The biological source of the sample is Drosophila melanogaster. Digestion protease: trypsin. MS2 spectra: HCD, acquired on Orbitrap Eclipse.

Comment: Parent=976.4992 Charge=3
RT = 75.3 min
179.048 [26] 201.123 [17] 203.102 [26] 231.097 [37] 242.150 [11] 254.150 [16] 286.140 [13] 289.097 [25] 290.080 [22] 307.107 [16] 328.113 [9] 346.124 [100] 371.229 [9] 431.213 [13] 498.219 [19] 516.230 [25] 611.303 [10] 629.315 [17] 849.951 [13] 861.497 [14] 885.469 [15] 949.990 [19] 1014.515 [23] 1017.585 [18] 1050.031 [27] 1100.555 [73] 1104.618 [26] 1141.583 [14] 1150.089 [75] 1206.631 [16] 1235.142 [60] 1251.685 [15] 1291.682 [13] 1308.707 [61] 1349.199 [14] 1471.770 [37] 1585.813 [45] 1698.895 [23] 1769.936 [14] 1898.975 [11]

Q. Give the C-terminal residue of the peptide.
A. The residue is lysine (K).

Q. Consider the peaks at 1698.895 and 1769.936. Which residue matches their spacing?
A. A residue mass of 71.037, that of alanine (A), matches the observed gap of 71.041.

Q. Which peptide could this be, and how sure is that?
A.
  TEDIGIVTAEEALNYGFSGVMLRGSGIK (very strong)

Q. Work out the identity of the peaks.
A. 201.123 = int(VT), 203.102 = a2, 231.097 = b2, 286.140 = int(DIG), 328.113 = b3-H2O, 346.124 = b3, 371.229 = int(GIVT), 498.219 = b5-H2O, 516.230 = b5, 611.303 = b6-H2O, 629.315 = b6, 849.951 = y16^2, 861.497 = y8, 885.469 = y17^2, 949.990 = y18^2, 1014.515 = y19^2, 1017.585 = y10, 1050.031 = y20^2, 1100.555 = y21^2, 1104.618 = y11, 1141.583 = y22-NH3^2, 1150.089 = y22^2, 1206.631 = y23^2, 1235.142 = y24^2, 1251.685 = y12, 1291.682 = y25^2, 1308.707 = y13, 1349.199 = y26^2, 1471.770 = y14, 1585.813 = y15, 1698.895 = y16, 1769.936 = y17, 1898.975 = y18